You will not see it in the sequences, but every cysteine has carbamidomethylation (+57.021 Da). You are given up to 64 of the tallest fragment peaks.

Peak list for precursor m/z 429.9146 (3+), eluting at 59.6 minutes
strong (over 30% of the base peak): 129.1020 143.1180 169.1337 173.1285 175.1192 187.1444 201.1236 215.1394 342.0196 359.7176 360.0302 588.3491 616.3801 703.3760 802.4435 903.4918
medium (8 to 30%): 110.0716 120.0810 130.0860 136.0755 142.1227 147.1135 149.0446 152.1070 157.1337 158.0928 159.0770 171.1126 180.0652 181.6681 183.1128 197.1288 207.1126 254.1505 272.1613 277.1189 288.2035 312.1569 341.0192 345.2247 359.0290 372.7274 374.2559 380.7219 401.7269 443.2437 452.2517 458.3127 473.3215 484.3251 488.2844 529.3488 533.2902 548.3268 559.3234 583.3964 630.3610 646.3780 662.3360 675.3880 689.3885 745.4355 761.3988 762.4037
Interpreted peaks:
mz,ion
158.0928,y1-NH3
175.1192,y1
187.1444,a2
197.1288,b2-H2O
215.1394,b2
254.1505,b3-H2O
272.1613,b3
374.2559,y3
401.7269,y7 2+
443.2437,y8-H2O 2+
452.2517,y8 2+
473.3215,y4
588.3491,y5
703.3760,y6
802.4435,y7
903.4918,y8
Proposed sequence: LTGITVDDVAKR - 0.99
Modified residues: none
Monoisotopic mass: 1286.7194 Da
Error: +2.0 ppm
From protein: Probable glycine dehydrogenase (decarboxylating) (gcvP, P9WN53)
Residues: 806-817
Taxon: Mycobacterium tuberculosis
Residues whose order the peaks leave open: L1-T2, A10-K11

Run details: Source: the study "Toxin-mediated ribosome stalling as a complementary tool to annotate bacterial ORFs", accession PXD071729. organism=Mycobacterium tuberculosis H37Rv. Proteolysis was carried out with trypsin. Data acquired on Orbitrap Eclipse.